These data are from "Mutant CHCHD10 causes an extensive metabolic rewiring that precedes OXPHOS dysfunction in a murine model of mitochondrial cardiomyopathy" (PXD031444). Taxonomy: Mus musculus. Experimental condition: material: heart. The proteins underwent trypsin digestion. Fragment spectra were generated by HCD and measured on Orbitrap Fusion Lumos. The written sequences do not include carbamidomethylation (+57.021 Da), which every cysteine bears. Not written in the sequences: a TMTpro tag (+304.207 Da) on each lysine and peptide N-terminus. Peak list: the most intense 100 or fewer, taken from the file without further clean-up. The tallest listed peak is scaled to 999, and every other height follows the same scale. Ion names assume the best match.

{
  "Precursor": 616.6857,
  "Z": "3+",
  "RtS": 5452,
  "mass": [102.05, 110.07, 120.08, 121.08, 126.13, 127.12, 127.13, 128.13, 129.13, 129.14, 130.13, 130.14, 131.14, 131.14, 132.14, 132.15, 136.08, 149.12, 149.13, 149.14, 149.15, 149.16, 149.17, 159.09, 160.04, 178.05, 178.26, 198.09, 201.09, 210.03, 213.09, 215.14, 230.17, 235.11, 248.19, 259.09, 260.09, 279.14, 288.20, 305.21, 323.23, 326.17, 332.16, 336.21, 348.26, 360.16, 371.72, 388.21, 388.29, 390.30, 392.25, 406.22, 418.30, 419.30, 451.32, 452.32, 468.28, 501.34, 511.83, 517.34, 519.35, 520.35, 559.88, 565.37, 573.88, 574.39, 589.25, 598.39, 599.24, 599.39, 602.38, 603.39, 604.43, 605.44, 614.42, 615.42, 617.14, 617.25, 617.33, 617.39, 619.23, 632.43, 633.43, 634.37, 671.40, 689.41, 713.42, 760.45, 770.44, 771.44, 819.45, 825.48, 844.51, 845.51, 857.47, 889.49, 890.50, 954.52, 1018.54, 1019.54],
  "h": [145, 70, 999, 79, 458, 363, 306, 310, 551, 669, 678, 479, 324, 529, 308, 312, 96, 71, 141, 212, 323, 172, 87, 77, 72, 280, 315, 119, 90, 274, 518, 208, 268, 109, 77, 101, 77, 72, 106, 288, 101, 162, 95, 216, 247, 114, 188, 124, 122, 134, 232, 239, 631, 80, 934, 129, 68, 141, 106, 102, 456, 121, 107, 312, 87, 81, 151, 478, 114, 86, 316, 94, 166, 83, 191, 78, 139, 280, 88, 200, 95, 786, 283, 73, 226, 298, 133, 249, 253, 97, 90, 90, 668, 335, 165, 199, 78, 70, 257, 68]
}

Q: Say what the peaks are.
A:
ion	m/z
y1+	451.32
y2+	598.39
y3+	713.42
y4+	770.44
y5+	857.47
b1+	418.30
b2+	519.35
b3+	632.43
b5+	844.51
b2-H2O+	501.34
b3-H2O+	614.42
a1+	390.30
a3+	604.43
int SGD	260.09
int LPD	326.17
int PDF	360.16
int PDFSGD	619.23
imm. F	120.08
whole tag	305.21
tag reporter	126.13
tag reporter	127.12
tag reporter	127.13
tag reporter	128.13
tag reporter	129.13
tag reporter	129.14
tag reporter	130.13
tag reporter	130.14
tag reporter	131.14
tag reporter	131.14
tag reporter	132.14
tag reporter	132.15
imm. F M+1	121.08
b1+ M+1	419.30
y1+ M+1	452.32
b2+ M+1	520.35
y2+ M+1	599.39
a3+ M+1	605.44
b3-H2O+ M+1	615.42
b3+ M+1	633.43
y4+ M+1	771.44
b5+ M+1	845.51

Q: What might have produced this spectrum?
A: ITLPDFSGDFK - 0.99

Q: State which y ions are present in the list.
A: y1, y2, y3, y4 and y5.